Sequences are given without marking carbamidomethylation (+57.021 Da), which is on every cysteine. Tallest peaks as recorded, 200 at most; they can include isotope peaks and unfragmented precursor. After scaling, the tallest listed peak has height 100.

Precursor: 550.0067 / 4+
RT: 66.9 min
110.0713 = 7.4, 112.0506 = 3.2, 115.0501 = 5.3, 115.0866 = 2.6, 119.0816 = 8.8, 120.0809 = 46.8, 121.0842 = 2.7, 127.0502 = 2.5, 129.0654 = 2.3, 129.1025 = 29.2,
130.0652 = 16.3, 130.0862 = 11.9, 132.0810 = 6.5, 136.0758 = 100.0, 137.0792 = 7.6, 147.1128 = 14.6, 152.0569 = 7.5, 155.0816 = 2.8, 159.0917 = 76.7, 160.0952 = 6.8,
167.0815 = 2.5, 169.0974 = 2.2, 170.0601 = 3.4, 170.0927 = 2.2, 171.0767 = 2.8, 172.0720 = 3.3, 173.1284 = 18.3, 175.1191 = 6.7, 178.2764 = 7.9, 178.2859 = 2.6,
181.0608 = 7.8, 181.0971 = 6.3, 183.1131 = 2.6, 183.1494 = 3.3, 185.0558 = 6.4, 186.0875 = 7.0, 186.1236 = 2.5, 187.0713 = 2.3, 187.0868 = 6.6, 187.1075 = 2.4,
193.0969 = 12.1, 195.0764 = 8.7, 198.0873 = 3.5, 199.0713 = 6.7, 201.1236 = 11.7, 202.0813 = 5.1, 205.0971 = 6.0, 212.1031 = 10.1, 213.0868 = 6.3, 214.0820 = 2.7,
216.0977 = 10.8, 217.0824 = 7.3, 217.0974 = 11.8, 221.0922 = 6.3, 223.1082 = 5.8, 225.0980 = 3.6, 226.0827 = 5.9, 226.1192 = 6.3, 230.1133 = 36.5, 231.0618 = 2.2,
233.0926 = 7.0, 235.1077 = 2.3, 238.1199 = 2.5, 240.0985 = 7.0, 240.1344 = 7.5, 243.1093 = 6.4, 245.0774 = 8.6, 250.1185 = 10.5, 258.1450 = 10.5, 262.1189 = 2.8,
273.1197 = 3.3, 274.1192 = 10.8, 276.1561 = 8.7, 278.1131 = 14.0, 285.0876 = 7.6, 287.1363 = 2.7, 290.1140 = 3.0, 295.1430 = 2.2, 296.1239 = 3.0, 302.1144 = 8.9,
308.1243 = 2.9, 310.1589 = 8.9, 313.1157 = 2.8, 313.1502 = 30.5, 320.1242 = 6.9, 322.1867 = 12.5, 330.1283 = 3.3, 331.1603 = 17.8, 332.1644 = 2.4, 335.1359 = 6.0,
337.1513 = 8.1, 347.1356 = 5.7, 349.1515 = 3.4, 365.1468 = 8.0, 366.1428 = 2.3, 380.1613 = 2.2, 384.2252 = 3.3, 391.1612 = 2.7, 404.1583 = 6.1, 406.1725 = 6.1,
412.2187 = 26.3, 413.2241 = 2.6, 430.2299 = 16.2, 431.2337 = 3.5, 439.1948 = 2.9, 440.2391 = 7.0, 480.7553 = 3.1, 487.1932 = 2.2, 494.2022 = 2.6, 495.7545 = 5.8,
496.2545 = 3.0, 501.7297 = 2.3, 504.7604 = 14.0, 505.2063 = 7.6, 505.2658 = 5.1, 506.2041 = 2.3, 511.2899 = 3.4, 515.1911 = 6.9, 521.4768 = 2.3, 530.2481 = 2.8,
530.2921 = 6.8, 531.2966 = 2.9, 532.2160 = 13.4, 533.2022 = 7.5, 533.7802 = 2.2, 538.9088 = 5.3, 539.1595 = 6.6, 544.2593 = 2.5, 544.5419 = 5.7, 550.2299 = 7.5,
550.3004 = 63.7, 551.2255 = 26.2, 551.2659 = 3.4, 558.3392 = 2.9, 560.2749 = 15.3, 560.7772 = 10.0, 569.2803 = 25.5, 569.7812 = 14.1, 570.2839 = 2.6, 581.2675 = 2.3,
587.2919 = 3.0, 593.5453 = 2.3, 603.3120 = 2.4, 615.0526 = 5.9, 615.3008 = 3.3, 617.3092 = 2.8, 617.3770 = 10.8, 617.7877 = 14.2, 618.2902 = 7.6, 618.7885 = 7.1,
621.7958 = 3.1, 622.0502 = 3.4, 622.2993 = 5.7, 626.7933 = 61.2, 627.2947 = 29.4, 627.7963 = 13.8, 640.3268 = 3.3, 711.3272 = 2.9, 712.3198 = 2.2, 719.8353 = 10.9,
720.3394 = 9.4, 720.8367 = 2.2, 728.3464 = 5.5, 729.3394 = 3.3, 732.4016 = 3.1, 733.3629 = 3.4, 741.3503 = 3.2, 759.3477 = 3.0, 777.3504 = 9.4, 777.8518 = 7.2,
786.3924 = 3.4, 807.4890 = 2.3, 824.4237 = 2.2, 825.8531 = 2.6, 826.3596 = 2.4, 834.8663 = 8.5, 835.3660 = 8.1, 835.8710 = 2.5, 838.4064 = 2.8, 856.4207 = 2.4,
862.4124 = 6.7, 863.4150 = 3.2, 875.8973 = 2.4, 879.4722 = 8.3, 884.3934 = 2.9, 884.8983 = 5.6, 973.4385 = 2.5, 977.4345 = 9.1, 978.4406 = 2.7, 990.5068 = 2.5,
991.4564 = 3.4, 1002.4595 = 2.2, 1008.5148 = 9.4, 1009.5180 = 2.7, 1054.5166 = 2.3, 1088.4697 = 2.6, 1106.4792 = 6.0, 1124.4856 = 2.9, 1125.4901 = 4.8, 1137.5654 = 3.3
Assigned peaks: 147.1128 -> y1 +K, 276.1561 -> y2 +E, 617.3770 -> y5 +RGK, 732.4016 -> y6 +D, 879.4722 -> y7 +F, 440.2391 -> y7 2+, 1008.5148 -> y8 +E, 504.7604 -> y8 2+, 1137.5654 -> y9 +E, 569.2803 -> y9 2+, 626.7933 -> y10 2+ +D, 719.8353 -> y11 2+ +W, 777.3504 -> y12 2+ +D, 834.8663 -> y13 2+ +D, 884.3934 -> y14 2+ +V, 230.1133 -> b2 +TQ, 331.1603 -> b3 +T, 430.2299 -> b4 +V, 759.3477 -> b7 +VDD, 129.1025 -> y1-H2O, 130.0862 -> y1-NH3, 258.1450 -> y2-H2O, 990.5068 -> y8-H2O, 495.7545 -> y8-H2O 2+, 560.2749 -> y9-H2O 2+, 617.7877 -> y10-H2O 2+, 711.3272 -> y11-NH3 2+, 825.8531 -> y13-H2O 2+, 212.1031 -> b2-H2O, 213.0868 -> b2-NH3, 313.1502 -> b3-H2O, 412.2187 -> b4-H2O, 511.2899 -> b5-H2O, 741.3503 -> b7-H2O, 173.1284 -> int(TV-CO), 183.1131 -> int(TV-H2O), 186.1236 -> int(GK), 201.1236 -> int(TV), 217.0824 -> int(DE-CO), 231.0618 -> int(DD), 245.0774 -> int(DE), 274.1192 -> int(DW-CO), 302.1144 -> int(DW), 330.1283 -> int(VDD), 120.0809 -> F immonium, 159.0917 -> W immonium, 121.0842 -> F immonium iso1, 160.0952 -> W immonium iso1, 332.1644 -> b3 iso1, 413.2241 -> b4-H2O iso1, 431.2337 -> b4 iso1, 496.2545 -> y8-H2O 2+ iso1, 505.2658 -> y8 2+ iso1, 560.7772 -> y9-H2O 2+ iso1, 569.7812 -> y9 2+ iso1, 570.2839 -> y9 2+ iso2, 618.2902 -> y10-H2O 2+ iso1, 618.7885 -> y10-H2O 2+ iso2, 627.2947 -> y10 2+ iso1, 627.7963 -> y10 2+ iso2, 720.3394 -> y11 2+ iso1, 720.8367 -> y11 2+ iso2, 777.8518 -> y12 2+ iso1, 826.3596 -> y13-H2O 2+ iso1, 835.3660 -> y13 2+ iso1, 835.8710 -> y13 2+ iso2, 884.8983 -> y14 2+ iso1, 1009.5180 -> y8 iso1
Candidate: TQTVVDDWDEEFDRGKEK (0.99)
Mods: none
Formula: C94H141N25O36
Calculated monoisotopic mass: 2195.9971 Da
Share of listed intensity explained: 49%
Backbone bonds with an ion: 14 of 17
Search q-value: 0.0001
From protein: Ubiquitin carboxyl-terminal hydrolase 36 (Usp36, B1AQJ2)
Measured neutral mass: 2195.998 Da
Order taken from the database: T1-Q2, R14-K16

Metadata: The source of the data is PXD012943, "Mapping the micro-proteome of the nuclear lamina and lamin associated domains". Origin (species): Mus musculus. The protease used was trypsin. Fragmentation: HCD; instrument: LTQ Orbitrap.